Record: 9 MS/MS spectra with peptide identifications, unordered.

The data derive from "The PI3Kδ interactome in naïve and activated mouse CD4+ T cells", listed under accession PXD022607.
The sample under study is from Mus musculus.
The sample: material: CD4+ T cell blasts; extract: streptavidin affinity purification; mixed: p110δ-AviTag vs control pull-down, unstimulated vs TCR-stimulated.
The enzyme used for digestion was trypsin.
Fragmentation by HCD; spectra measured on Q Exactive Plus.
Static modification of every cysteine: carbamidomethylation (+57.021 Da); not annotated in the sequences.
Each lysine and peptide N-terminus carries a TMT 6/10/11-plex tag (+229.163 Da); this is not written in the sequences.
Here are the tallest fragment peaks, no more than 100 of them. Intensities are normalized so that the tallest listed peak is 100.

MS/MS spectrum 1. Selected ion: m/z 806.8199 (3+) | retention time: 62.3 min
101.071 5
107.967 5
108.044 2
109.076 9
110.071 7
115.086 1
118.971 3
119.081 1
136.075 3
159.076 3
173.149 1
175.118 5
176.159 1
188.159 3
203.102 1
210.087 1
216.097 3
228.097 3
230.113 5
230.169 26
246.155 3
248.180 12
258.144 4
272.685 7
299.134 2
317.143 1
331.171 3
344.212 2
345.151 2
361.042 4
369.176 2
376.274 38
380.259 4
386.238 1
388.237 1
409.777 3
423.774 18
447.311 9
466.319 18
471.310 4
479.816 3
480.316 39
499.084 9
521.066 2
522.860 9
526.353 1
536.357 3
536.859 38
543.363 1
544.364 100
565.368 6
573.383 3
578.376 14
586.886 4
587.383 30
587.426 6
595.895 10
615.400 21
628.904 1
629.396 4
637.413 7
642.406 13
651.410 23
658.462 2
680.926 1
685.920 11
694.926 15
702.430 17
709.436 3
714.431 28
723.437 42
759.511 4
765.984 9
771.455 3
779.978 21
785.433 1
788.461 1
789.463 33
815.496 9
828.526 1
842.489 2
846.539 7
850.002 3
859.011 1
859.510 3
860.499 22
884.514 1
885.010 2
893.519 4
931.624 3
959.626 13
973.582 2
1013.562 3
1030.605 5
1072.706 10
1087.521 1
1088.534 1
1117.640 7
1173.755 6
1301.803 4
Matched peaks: 376.274 -> y1 +K, 447.311 -> y2 +A, 544.364 -> y3 +P, 272.685 -> y3^2+, 615.400 -> y4 +A, 702.430 -> y5 +S, 789.463 -> y6 +S, 860.499 -> y7 +A, 973.582 -> y8 +L, 1030.605 -> y9 +G, 1117.640 -> y10 +S, 587.426 -> b1 +K, 658.462 -> b2 +A, 759.511 -> b3 +T, 380.259 -> b3^2+, 846.539 -> b4 +S, 423.774 -> b4^2+, 959.626 -> b5 +L, 480.316 -> b5^2+, 1072.706 -> b6 +L, 536.859 -> b6^2+, 1173.755 -> b7 +T, 587.383 -> b7^2+, 1301.803 -> b8 +Q, 651.410 -> b8^2+, 694.926 -> b9^2+ +S, 723.437 -> b10^2+ +G, 779.978 -> b11^2+ +L, 815.496 -> b12^2+ +A, 859.011 -> b13^2+ +S, 526.353 -> y3-H2O, 771.455 -> y6-H2O, 842.489 -> y7-H2O, 828.526 -> b4-H2O, 471.310 -> b5-H2O^2+, 578.376 -> b7-H2O^2+, 642.406 -> b8-H2O^2+, 685.920 -> b9-H2O^2+, 714.431 -> b10-H2O^2+, 850.002 -> b13-H2O^2+, 893.519 -> b14-H2O^2+, 931.624 -> a5, 159.076 -> internal AS, 216.097 -> internal QS, 230.113 -> internal TQ, 258.144 -> internal SGL, 299.134 -> internal TQS-H2O, 317.143 -> internal TQS, 101.071 -> imm(Q), 230.169 -> cleaved tag
Putative peptide: KATSLLTQSGLASSAPAK
Estimated probability: 99%
Modified residues: only the fixed ones
Error: -3.4 ppm
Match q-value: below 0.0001

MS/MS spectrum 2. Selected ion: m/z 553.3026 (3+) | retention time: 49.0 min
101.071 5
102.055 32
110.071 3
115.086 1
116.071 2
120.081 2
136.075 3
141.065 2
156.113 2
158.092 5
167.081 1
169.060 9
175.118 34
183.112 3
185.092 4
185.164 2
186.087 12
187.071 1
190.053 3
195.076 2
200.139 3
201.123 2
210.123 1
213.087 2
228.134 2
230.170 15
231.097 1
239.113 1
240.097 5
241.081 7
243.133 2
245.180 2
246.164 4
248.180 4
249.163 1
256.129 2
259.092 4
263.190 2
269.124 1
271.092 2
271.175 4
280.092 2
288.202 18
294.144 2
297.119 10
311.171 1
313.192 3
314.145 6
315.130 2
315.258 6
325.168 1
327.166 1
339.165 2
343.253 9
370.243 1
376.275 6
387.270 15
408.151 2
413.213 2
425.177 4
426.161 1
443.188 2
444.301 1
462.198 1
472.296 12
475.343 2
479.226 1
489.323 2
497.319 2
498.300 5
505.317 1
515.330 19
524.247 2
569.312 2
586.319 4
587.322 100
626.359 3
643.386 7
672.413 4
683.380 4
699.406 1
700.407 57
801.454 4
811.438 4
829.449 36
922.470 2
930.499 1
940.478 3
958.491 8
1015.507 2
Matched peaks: 175.118 -> y1 +R, 288.202 -> y2 +I, 387.270 -> y3 +V, 515.330 -> y4 +Q, 643.386 -> y5 +Q, 343.253 -> b1 +I, 472.296 -> b2 +E, 587.322 -> b3 +D, 700.407 -> b4 +L, 829.449 -> b5 +E, 958.491 -> b6 +E, 1015.507 -> b7 +G, 158.092 -> y1-NH3, 271.175 -> y2-NH3, 370.243 -> y3-NH3, 497.319 -> y4-H2O, 498.300 -> y4-NH3, 626.359 -> y5-NH3, 683.380 -> y6-NH3, 569.312 -> b3-H2O, 811.438 -> b5-H2O, 940.478 -> b6-H2O, 315.258 -> a1, 444.301 -> a2, 672.413 -> a4, 801.454 -> a5, 930.499 -> a6, 169.060 -> internal EG-H2O, 186.087 -> internal GQ, 187.071 -> internal EG, 200.139 -> internal QV-CO, 228.134 -> internal QV, 231.097 -> internal EE-CO, 241.081 -> internal EE-H2O, 243.133 -> internal LE, 259.092 -> internal EE, 297.119 -> internal EGQ-H2O, 314.145 -> internal GQQ, 315.130 -> internal EGQ, 413.213 -> internal GQQV, 443.188 -> internal EGQQ, 101.071 -> imm(Q), 102.055 -> imm(E), 230.170 -> cleaved tag
Putative peptide: IEDLEEGQQVIR
Estimated probability: 99%
Modified residues: only the fixed ones
Error: -1.6 ppm
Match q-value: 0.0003

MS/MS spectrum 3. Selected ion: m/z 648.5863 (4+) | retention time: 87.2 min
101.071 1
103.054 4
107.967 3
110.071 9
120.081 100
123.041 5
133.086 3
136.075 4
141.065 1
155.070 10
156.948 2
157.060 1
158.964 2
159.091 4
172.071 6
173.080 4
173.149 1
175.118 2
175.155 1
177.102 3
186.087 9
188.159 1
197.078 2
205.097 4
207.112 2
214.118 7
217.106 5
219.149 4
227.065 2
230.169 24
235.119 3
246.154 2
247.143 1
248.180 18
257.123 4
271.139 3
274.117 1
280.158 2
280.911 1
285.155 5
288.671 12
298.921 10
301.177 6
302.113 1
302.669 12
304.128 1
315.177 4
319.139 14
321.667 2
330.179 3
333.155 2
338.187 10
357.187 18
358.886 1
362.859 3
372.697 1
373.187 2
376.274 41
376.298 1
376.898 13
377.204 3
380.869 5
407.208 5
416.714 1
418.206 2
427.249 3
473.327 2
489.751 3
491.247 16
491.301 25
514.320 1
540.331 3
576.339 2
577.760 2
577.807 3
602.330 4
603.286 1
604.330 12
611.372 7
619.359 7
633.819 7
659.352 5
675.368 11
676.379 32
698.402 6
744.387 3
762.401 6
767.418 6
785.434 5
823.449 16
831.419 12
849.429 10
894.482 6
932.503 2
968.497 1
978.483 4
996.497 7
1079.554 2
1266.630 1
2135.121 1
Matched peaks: 376.274 -> y1 +K, 491.301 -> y2 +D, 246.154 -> y2^2+, 619.359 -> y3 +Q, 676.379 -> y4 +G, 823.449 -> y5 +F, 894.482 -> y6 +A, 1079.554 -> y8 +NA, 377.204 -> b1 +M[+15.9949], 491.247 -> b2 +N, 604.330 -> b3 +L, 675.368 -> b4 +A, 762.401 -> b5 +S, 849.429 -> b6 +S, 996.497 -> b7 +F, 1266.630 -> b10 +VNG, 602.330 -> y3-NH3, 301.177 -> y3-H2O^2+, 659.352 -> y4-NH3, 330.179 -> y4-NH3^2+, 427.249 -> b2-CH4SO, 540.331 -> b3-CH4SO, 611.372 -> b4-CH4SO, 698.402 -> b5-CH4SO, 744.387 -> b5-H2O, 785.434 -> b6-CH4SO, 831.419 -> b6-H2O, 932.503 -> b7-CH4SO, 978.483 -> b7-H2O, 576.339 -> a3, 968.497 -> a7, 172.071 -> internal NG, 177.102 -> internal GF-CO, 186.087 -> internal NA, 205.097 -> internal GF, 214.118 -> internal VN, 219.149 -> internal FV-CO, 247.143 -> internal FV, 257.123 -> internal NAA, 271.139 -> internal VNG, 285.155 -> internal VNA, 319.139 -> internal NGF, 333.155 -> internal FGQ, 418.206 -> internal FVNG, 101.071 -> imm(Q), 120.081 -> imm(F), 230.169 -> cleaved tag
Putative peptide: M[+15.9949]NLASSFVNGFVNAAFGQDK
Estimated probability: 99%
Modified residues: oxidation on M1
Error: -3.6 ppm
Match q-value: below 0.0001

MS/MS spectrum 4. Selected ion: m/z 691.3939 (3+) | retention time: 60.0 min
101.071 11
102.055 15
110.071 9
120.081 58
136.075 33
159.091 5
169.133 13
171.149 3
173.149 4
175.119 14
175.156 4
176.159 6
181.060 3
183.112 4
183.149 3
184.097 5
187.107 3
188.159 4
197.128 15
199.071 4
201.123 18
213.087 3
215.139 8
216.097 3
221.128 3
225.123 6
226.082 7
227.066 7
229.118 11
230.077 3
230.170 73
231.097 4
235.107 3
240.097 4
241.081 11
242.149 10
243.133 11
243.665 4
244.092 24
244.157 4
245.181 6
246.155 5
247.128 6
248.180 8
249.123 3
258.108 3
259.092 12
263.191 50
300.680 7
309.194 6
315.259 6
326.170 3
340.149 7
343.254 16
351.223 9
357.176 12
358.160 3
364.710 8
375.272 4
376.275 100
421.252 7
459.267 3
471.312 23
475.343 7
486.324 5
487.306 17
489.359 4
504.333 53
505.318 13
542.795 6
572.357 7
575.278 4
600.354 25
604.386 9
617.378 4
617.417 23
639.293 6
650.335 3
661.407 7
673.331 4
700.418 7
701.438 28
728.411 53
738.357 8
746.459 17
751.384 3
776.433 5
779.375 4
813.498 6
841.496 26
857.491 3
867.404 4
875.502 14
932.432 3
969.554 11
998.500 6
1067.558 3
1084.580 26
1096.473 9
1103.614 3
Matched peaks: 376.275 -> y1 +K, 504.333 -> y2 +Q, 617.417 -> y3 +L, 746.459 -> y4 +E, 875.502 -> y5 +E, 1103.614 -> y7 +DL, 343.254 -> b1 +L, 471.312 -> b2 +Q, 600.354 -> b3 +E, 728.411 -> b4 +Q, 841.496 -> b5 +L, 969.554 -> b6 +Q, 1084.580 -> b7 +D, 486.324 -> y2-H2O, 487.306 -> y2-NH3, 244.157 -> y2-NH3^2+, 857.491 -> y5-H2O, 1067.558 -> b7-NH3, 315.259 -> a1, 572.357 -> a3, 700.418 -> a4, 813.498 -> a5, 340.149 -> internal DLE-H2O, 357.176 -> internal LQD, 358.160 -> internal DLE, 101.071 -> imm(Q), 102.055 -> imm(E), 230.170 -> cleaved tag
Putative peptide: LQEQLQDLEELQK
Estimated probability: 99%
Modified residues: only the fixed ones
Error: +1.5 ppm
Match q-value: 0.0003

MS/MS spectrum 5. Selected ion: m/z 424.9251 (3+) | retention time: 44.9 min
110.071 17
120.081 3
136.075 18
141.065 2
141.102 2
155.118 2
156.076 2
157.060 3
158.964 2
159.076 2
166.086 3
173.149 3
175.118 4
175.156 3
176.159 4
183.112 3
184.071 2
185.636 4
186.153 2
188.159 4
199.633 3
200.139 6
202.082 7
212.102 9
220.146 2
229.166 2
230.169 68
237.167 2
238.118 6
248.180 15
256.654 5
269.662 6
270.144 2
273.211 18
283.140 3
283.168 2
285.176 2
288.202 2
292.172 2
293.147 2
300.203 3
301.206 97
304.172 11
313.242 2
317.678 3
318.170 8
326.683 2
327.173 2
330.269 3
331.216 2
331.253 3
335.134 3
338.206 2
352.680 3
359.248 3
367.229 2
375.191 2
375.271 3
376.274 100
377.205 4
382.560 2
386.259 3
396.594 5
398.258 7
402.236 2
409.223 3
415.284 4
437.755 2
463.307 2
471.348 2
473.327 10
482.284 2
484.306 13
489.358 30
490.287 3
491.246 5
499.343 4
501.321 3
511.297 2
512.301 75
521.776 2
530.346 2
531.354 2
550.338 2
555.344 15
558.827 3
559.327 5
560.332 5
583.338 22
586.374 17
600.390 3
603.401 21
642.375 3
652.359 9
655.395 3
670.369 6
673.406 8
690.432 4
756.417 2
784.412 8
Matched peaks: 376.274 -> y1 +K, 489.358 -> y2 +L, 603.401 -> y3 +N, 690.432 -> y4 +S, 301.206 -> b1 +A, 398.258 -> b2 +P, 512.301 -> b3 +N, 583.338 -> b4 +A, 670.369 -> b5 +S, 784.412 -> b6 +N, 359.248 -> y1-NH3, 471.348 -> y2-H2O, 586.374 -> y3-NH3, 673.406 -> y4-NH3, 652.359 -> b5-H2O, 273.211 -> a1, 484.306 -> a3, 555.344 -> a4, 642.375 -> a5, 756.417 -> a6, 141.065 -> internal AS-H2O, 159.076 -> internal AS, 184.071 -> internal SN-H2O, 202.082 -> internal SN, 212.102 -> internal PN, 283.140 -> internal PNA, 230.169 -> cleaved tag
Putative peptide: APNASNLK
Estimated probability: 99%
Modified residues: only the fixed ones
Error: -5.4 ppm
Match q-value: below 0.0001

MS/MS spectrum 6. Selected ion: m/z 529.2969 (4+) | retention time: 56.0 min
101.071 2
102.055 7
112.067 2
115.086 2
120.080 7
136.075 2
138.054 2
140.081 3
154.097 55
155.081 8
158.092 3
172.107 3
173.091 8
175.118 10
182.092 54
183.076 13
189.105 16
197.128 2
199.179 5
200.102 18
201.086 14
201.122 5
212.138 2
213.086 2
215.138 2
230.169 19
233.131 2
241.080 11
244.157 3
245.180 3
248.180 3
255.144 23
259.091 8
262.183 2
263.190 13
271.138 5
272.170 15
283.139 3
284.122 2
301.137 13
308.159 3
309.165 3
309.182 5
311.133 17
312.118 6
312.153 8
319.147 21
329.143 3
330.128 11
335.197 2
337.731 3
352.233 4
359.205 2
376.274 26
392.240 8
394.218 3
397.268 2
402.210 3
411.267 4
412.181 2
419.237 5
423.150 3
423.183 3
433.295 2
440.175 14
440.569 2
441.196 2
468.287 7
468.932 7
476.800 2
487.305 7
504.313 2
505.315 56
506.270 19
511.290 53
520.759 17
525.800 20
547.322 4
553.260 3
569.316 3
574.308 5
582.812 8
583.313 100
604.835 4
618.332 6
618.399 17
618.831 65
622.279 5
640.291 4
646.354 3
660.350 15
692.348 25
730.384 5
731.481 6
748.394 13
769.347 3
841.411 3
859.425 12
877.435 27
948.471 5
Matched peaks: 376.274 -> y1 +K, 505.315 -> y2 +E, 618.399 -> y3 +I, 731.481 -> y4 +L, 337.731 -> b2^2+ +KS, 411.267 -> b3^2+ +F, 468.287 -> b4^2+ +N, 525.800 -> b5^2+ +D, 583.313 -> b6^2+ +D, 618.831 -> b7^2+ +A, 692.348 -> b8^2+ +M[+15.9949], 487.305 -> y2-H2O, 244.157 -> y2-H2O^2+, 574.308 -> b6-H2O^2+, 102.055 -> imm(E), 120.080 -> imm(F), 230.169 -> cleaved tag
Putative peptide: KSFNDDAM[+15.9949]LIEK
Estimated probability: 99%
Modified residues: oxidation on M8
Error: -5.3 ppm
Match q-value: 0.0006

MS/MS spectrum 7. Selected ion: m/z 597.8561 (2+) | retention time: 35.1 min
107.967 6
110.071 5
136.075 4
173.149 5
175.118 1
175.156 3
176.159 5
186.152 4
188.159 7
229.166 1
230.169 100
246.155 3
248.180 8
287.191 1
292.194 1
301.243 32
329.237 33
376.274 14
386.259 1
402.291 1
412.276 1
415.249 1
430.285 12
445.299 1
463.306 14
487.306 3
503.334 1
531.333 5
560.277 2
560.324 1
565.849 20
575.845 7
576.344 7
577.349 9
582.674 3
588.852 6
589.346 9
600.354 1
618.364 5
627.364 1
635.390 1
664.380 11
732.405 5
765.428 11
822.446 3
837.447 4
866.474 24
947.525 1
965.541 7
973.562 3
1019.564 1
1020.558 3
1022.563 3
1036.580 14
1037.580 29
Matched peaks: 376.274 -> y1 +K, 463.306 -> y2 +S, 577.349 -> y3 +N, 664.380 -> y4 +S, 765.428 -> y5 +T, 866.474 -> y6 +T, 329.237 -> b1 +V, 430.285 -> b2 +T, 531.333 -> b3 +T, 618.364 -> b4 +S, 732.405 -> b5 +N, 445.299 -> y2-H2O, 560.324 -> y3-NH3, 412.276 -> b2-H2O, 600.354 -> b4-H2O, 301.243 -> a1, 402.291 -> a2, 503.334 -> a3, 588.852 -> p-H2O^2+, 589.346 -> p-NH3^2+, 230.169 -> cleaved tag
Putative peptide: VTTSNSK
Estimated probability: 99%
Modified residues: only the fixed ones
Error: -3.8 ppm
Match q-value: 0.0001

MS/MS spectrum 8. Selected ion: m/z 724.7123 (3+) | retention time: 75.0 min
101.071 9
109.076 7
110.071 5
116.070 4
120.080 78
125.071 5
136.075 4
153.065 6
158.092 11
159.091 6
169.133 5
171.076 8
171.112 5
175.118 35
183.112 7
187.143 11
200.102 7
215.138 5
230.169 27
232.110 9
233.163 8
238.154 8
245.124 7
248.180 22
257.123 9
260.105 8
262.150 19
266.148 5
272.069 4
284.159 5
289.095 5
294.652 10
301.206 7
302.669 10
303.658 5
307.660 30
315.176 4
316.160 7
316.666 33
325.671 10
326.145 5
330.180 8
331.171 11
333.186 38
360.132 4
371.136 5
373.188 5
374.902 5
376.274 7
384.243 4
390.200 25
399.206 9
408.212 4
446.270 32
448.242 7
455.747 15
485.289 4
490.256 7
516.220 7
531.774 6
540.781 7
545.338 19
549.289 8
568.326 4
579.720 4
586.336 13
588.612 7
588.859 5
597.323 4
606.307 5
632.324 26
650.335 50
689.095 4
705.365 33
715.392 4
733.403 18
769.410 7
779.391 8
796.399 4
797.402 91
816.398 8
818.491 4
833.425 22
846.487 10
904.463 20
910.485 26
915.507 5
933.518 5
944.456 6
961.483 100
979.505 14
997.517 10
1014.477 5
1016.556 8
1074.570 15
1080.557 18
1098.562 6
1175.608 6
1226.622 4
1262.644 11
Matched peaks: 175.118 -> y1 +R, 262.150 -> y2 +S, 333.186 -> y3 +A, 446.270 -> y4 +I, 545.338 -> y5 +V, 705.365 -> y6 +C, 833.425 -> y7 +Q, 904.463 -> y8 +A, 961.483 -> y9 +G, 1074.570 -> y10 +L, 1175.608 -> y11 +T, 1262.644 -> y12 +S, 301.206 -> b1 +A, 448.242 -> b2 +M[+15.9949], 549.289 -> b3 +T, 650.335 -> b4 +T, 797.402 -> b5 +F, 910.485 -> b6 +L, 997.517 -> b7 +S, 1098.562 -> b8 +T, 158.092 -> y1-NH3, 245.124 -> y2-NH3, 315.176 -> y3-H2O, 316.160 -> y3-NH3, 816.398 -> y7-NH3, 408.212 -> y7-H2O^2+, 944.456 -> y9-NH3, 384.243 -> b2-CH4SO, 485.289 -> b3-CH4SO, 586.336 -> b4-CH4SO, 632.324 -> b4-H2O, 733.403 -> b5-CH4SO, 779.391 -> b5-H2O, 846.487 -> b6-CH4SO, 933.518 -> b7-CH4SO, 979.505 -> b7-H2O, 1080.557 -> b8-H2O, 769.410 -> a5, 171.112 -> internal LG, 187.143 -> internal TL-CO, 200.102 -> internal AQ, 215.138 -> internal TL, 232.110 -> internal CV-CO, 257.123 -> internal GAQ, 260.105 -> internal CV, 289.095 -> internal QC, 360.132 -> internal AQC, 373.188 -> internal CVI, 101.071 -> imm(Q), 120.080 -> imm(F), 230.169 -> cleaved tag
Putative peptide: AM[+15.9949]TTFLSTLGAQCVIASR
Estimated probability: 99%
Modified residues: oxidation on M2
Error: -6.0 ppm
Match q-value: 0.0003

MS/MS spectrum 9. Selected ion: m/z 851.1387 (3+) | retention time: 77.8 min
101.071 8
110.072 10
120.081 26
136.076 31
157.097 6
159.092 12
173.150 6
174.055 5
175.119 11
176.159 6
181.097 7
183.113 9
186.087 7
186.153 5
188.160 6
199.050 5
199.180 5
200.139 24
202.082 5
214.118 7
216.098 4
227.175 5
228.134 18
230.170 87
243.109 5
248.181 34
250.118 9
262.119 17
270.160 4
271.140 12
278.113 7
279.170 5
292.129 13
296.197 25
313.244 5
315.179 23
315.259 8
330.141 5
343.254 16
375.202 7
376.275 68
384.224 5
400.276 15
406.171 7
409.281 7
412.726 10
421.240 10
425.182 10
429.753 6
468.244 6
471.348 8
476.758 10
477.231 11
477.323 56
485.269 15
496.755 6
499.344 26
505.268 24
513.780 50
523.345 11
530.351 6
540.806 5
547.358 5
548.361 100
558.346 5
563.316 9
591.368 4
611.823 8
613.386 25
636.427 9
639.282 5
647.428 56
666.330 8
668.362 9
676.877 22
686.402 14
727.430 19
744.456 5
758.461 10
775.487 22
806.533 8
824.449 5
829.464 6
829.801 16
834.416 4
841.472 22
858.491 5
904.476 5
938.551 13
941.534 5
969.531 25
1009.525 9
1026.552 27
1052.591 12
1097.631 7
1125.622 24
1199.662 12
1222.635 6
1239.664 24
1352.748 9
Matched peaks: 376.275 -> y1 +K, 477.323 -> y2 +T, 548.361 -> y3 +A, 647.428 -> y4 +V, 775.487 -> y5 +Q, 938.551 -> y6 +Y, 1052.591 -> y7 +N, 1199.662 -> y8 +F, 343.254 -> b1 +L, 400.276 -> b2 +G, 499.344 -> b3 +V, 613.386 -> b4 +N, 727.430 -> b5 +N, 841.472 -> b6 +N, 969.531 -> b7 +Q, 1026.552 -> b8 +G, 1125.622 -> b9 +V, 1239.664 -> b10 +N, 1352.748 -> b11 +I, 530.351 -> y3-H2O, 758.461 -> y5-NH3, 904.476 -> y14-NH3^2+, 824.449 -> b6-NH3, 1009.525 -> b8-NH3, 1222.635 -> b10-NH3, 315.259 -> a1, 471.348 -> a3, 941.534 -> a7, 1097.631 -> a9, 157.097 -> internal GV, 186.087 -> internal QG, 200.139 -> internal NI-CO, 214.118 -> internal VN, 228.134 -> internal NI, 243.109 -> internal NQ, 250.118 -> internal NY-CO, 262.119 -> internal FN, 271.140 -> internal GVN, 278.113 -> internal NY, 292.129 -> internal YQ, 375.202 -> internal NIF, 384.224 -> internal GVNI, 406.171 -> internal NYQ, 425.182 -> internal FNY, 101.071 -> imm(Q), 120.081 -> imm(F), 136.076 -> imm(Y), 230.170 -> cleaved tag
Putative peptide: LGVNNNQGVNIFNYQVATK
Estimated probability: 99%
Modified residues: only the fixed ones
Error: -0.7 ppm
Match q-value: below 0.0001